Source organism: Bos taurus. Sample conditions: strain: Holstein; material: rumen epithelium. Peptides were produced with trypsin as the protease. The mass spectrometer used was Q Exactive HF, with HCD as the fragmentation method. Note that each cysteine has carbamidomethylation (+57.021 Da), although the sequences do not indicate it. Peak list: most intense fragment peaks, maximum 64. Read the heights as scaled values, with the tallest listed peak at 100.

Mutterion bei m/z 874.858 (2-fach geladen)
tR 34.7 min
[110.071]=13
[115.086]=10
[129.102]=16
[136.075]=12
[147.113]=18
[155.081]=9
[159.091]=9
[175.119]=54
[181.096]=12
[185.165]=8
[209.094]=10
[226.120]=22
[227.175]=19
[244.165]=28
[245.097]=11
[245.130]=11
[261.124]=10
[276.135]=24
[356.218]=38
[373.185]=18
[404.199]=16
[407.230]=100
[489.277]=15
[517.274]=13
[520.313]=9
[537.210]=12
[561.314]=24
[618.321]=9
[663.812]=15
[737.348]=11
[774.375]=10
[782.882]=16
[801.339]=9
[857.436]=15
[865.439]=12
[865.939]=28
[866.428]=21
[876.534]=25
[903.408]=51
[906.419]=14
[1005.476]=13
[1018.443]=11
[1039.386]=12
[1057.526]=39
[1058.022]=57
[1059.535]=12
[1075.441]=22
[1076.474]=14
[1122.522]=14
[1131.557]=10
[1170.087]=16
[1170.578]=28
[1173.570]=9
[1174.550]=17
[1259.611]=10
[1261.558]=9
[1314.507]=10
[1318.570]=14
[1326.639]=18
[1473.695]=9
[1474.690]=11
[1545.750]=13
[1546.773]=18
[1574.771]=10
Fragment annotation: y(1) +K (147.113), y(2) +P (244.165), y(3) +C (404.199), y(4) +L (517.274), y(7) +PCE (903.408), y(8) +D (1018.443), y(9) +G (1075.441), y(10) +W (1261.558), y(11) +G (1318.570), y(14)^2 +PGE (801.339), b(2) +M[+15.9949]P (245.097), y(1)-H2O (129.102), b(2)-CH4SO (181.096), imm. W (159.091)
ID: M[+15.9949]PGEGWGDPCELCPK (99%)
Chemical formula: C73H109N19O25S3
Backbone bonds with an ion: 11 of 14
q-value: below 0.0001
Protein's organism: Bos taurus
Measured neutral mass: 1747.701 Da
Order not fixed by the main ion series: G3-E4, P9-E11